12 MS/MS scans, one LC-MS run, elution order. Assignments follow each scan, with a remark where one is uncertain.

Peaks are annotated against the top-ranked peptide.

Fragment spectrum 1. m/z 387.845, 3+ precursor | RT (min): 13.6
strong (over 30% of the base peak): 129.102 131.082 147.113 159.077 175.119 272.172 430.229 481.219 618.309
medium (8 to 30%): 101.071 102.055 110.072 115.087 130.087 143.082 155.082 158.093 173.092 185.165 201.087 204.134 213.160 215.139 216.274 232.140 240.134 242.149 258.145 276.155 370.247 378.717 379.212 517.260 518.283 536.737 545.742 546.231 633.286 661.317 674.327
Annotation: 175.119 y1 | 481.219 y8 2+ | 173.092 a2 | 102.055 imm(E) | 545.742 y9 2+ | 232.140 y2 | 158.093 y1-NH3 | 201.087 b2 | 536.737 y9-H2O 2+
Peptide call: AEGEREEEGR
P(correct): 90%

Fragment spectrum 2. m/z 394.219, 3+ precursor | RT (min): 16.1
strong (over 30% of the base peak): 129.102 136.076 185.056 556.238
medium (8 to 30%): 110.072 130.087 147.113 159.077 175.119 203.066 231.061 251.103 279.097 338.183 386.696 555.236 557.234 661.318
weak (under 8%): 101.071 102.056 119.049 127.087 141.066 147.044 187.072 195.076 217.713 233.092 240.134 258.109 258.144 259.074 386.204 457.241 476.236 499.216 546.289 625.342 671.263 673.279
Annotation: 129.102 y1-H2O | 147.113 y1 | 110.072 imm(H) | 130.087 y1-NH3 | 625.342 y6 | 386.204 b4 | 457.241 b5
Peptide call: KDAAAVGNHVAK
P(correct): 90%

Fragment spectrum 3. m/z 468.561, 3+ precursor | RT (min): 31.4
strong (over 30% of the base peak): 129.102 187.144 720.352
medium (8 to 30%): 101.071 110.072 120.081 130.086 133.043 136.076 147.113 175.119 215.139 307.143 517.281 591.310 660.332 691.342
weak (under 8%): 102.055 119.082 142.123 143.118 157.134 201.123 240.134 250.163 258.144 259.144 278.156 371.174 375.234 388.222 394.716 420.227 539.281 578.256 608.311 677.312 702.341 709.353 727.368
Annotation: 129.102 y1-H2O | 517.281 y4 | 307.143 y2 | 133.043 imm(C(cam)) | 147.113 y1 | 130.086 y1-NH3 | 102.055 imm(E) | 702.341 p 2+ | 259.144 y4 2+ | 727.368 b7 | 420.227 y3 | 709.353 b7-H2O | 677.312 y5 | 539.281 b5
Peptide call: SPKPESTC[Carbamidomethyl]PLC[Carbamidomethyl]K
P(correct): 99%

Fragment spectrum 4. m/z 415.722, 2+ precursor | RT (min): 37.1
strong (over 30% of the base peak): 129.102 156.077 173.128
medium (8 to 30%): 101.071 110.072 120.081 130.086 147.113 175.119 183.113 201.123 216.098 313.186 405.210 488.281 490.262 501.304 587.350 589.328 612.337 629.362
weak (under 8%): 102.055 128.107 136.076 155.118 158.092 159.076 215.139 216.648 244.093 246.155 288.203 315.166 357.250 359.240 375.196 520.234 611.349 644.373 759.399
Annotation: 488.281 y4 | 175.119 y1 | 587.350 y5 | 216.098 a2 | 102.055 imm(E) | 359.240 y3 | 315.166 a3 | 288.203 y2 | 244.093 b2 | 158.092 y1-NH3
Peptide call: NEVEALR
P(correct): 99%

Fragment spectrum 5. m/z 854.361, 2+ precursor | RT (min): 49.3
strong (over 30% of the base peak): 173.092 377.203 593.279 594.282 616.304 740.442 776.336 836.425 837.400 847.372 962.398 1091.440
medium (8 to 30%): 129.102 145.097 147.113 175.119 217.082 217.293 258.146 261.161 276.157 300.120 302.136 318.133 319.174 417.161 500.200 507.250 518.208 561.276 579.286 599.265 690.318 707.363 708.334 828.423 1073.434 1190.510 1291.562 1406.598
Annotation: 1091.440 y10 | 616.304 y6 | 962.398 y9 | 173.092 b2 | 847.372 y8 | 776.336 y7 | 1190.510 y11 | 145.097 a2 | 319.174 y3 | 175.119 y1 | 417.161 b4 | 500.200 b5-H2O | 1291.562 y12 | 599.265 b6-H2O | 518.208 b5 | 217.082 internal-DT | 302.136 b3 | 1406.598 y13 | 1073.434 y10-H2O
Peptide call: TAEDTVEDAC[Carbamidomethyl]PAEGSR
P(correct): 99%

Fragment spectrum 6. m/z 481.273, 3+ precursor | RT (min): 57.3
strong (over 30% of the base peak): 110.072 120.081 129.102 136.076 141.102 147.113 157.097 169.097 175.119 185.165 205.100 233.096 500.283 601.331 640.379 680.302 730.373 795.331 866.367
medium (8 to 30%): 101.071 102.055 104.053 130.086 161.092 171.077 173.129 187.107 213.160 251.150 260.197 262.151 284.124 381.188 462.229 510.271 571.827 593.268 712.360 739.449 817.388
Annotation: 185.165 a2 | 147.113 y1 | 129.102 y1-H2O | 640.379 y6 | 110.072 imm(H) | 130.086 y1-NH3 | 213.160 b2 | 260.197 y2 | 739.449 y7
Peptide call: LVSTSNTVTAAHIK
P(correct): 90%

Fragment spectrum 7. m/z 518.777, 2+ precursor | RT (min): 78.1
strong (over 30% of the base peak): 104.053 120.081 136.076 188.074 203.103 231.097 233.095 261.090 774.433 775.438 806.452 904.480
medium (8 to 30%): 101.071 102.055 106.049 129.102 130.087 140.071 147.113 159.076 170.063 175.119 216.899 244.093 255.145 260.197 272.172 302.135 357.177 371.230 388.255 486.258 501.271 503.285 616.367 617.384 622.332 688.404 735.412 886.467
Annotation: 806.452 y7 | 231.097 b2 | 203.103 a2 | 120.081 imm(F) | 622.332 y5 | 175.119 y1 | 102.055 imm(E) | 302.135 b3 | 735.412 y6 | 101.071 imm(Q)
Peptide call: TEALTQAFR
P(correct): 99%
Probable second peptide in the scan: MESALDQLK (2+), giving 147.113 y1 | 260.197 y2 | 261.090 b2 | 388.255 y3 | 503.285 y4 | 616.367 y5 | 774.433 y7

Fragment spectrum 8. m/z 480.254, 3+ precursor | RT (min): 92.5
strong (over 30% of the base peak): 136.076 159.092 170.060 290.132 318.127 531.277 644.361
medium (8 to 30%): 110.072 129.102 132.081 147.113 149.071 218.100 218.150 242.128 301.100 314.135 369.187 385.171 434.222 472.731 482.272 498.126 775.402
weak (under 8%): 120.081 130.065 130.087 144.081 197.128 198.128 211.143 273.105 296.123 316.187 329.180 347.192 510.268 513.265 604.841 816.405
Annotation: 136.076 imm(Y) | 482.272 b4 | 369.187 b3 | 110.072 imm(H) | 316.187 y3 | 816.405 b7 | 510.268 y5
Peptide call: RPDLYGNLGHPLS
P(correct): 90%

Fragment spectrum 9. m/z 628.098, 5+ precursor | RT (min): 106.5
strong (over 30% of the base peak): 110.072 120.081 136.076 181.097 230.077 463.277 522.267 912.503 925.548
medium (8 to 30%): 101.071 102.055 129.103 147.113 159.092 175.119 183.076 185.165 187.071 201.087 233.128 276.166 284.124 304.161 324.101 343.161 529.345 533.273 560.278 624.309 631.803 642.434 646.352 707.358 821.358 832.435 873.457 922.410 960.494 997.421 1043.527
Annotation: 136.076 imm(Y) | 110.072 imm(H) | 997.421 y8 | 175.119 y1 | 304.161 y2 | 102.055 imm(E) | 324.101 b2 | 101.071 imm(Q)
Peptide call: YC[Carbamidomethyl]PYQNIKPQHYPSIHITAYENDER
P(correct): 60%

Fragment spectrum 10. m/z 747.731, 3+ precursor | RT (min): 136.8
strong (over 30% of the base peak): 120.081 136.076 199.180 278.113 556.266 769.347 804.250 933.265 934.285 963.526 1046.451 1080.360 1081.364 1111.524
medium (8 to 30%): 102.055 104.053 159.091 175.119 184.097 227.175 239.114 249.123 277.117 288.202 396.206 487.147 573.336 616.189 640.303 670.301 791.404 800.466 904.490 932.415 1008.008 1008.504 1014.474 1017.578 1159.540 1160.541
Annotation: 136.076 imm(Y) | 199.180 a2 | 1111.524 y11 | 556.266 y11 2+ | 1014.474 y10 | 1008.504 y19 2+ 13C | 1017.578 b9 | 102.055 imm(E) | 227.175 b2 | 1008.008 y19 2+ | 670.301 y6
Peptide call: ILPQSHLIDLPGSSLSSYGEK
P(correct): 90%

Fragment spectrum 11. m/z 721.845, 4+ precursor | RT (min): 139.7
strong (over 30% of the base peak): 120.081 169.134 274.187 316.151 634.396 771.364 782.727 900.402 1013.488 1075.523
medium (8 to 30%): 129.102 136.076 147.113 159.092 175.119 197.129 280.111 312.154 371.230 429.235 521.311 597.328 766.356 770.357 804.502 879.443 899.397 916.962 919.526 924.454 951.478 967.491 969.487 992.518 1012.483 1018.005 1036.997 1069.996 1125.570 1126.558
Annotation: 274.187 y2 | 1075.523 y19 2+ | 120.081 imm(F) | 782.727 y21 3+ | 916.962 y16 2+ | 967.491 y17 2+ | 312.154 internal-PVD | 175.119 y1 | 879.443 y15-H2O 2+ | 1018.005 y18 2+ | 136.076 imm(Y)
Peptide call: GSSC[Carbamidomethyl]FPVDTTGFC[Carbamidomethyl]LHSAIYAARPDVR
P(correct): 90%
Probable second peptide in the scan: SDLLLEGFNNYR (2+), giving 316.151 b3 | 429.235 b4 | 770.357 y6 | 899.397 y7 | 1012.483 y8 | 1125.570 y9

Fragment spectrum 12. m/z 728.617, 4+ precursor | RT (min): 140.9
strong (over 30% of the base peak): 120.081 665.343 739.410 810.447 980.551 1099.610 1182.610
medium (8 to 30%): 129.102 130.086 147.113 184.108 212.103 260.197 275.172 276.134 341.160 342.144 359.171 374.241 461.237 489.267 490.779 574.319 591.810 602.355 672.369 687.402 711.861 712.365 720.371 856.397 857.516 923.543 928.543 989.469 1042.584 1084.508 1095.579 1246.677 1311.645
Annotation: 120.081 imm(F) | 147.113 y1 | 129.102 y1-H2O | 130.086 y1-NH3 | 989.469 b9 | 260.197 y2
Peptide call: KLNFNGEGEPEELMVDNWRPAQPLK
P(correct): 60%
Probable second peptide in the scan: NPFGNAGLLLGEAGK (2+), giving 212.103 b2 | 275.172 y3 | 359.171 b3 | 461.237 y5 | 574.319 y6 | 687.402 y7 | 928.543 y10 | 1042.584 y11 | 1099.610 y12 | 1246.677 y13

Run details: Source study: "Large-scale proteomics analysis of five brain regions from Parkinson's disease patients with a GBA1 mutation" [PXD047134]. Source species: Homo sapiens. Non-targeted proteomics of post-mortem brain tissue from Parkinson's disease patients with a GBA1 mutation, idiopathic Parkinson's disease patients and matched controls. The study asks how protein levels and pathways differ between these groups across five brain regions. Conditions of this sample: material: brain tissue; clinical group: idiopathic Parkinson's disease. Cleavage enzyme: trypsin. Spectra were acquired by HCD fragmentation; the instrument was Q Exactive HF.